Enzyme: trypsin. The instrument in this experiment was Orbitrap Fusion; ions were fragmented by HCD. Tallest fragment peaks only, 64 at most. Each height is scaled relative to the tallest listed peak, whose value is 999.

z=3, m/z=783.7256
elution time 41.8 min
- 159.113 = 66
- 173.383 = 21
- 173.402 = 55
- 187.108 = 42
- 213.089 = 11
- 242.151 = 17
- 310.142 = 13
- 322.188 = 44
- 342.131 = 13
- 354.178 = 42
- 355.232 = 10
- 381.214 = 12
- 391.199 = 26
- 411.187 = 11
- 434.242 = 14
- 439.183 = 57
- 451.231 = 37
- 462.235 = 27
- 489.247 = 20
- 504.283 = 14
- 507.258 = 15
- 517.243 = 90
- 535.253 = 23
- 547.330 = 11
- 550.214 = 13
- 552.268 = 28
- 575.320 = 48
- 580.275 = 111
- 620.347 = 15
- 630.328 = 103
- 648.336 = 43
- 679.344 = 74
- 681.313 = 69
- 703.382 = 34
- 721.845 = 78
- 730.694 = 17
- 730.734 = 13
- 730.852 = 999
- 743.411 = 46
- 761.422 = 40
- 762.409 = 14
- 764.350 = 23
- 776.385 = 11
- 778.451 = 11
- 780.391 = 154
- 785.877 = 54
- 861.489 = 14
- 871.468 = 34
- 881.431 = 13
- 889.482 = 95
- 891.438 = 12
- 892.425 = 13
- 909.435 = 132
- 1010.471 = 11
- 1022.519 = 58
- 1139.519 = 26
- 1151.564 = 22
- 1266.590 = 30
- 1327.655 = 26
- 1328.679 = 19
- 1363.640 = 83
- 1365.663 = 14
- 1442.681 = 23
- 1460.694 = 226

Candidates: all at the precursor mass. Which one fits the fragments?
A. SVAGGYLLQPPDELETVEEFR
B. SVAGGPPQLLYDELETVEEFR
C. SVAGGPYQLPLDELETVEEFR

A
The number of matched b and y ions is 18 for A, 12 for B and 11 for C.

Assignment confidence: 0.99
Explained peaks: 730.852 = y12++, 1460.694 = y12, 780.391 = y6, 909.435 = y7, 580.275 = y4, 630.328 = b7-H2O, 889.482 = b9, 517.243 = b6-H2O, 1363.640 = y11, 721.845 = y12-H2O++, 679.344 = y5, 681.313 = internal PPDELE, 159.113 = a2, 1022.519 = y8, 439.183 = internal PPDE, 785.877 = y13-H2O++, 743.411 = b8-H2O, 322.188 = y2, 648.336 = b7, 354.178 = b5-H2O, 187.108 = b2, 761.422 = b8, 451.231 = y3, 871.468 = b9-H2O, 1266.590 = y10, 552.268 = internal PPDEL, 1327.655 = b13, 391.199 = internal GGYL, 1442.681 = y12-H2O, 535.253 = b6, 1151.564 = y9, 242.151 = internal LQ, 620.347 = a7, 507.258 = a6, 861.489 = a9, 310.142 = internal PPD, 342.131 = internal PDE, 213.089 = internal PD, 355.232 = internal LLQ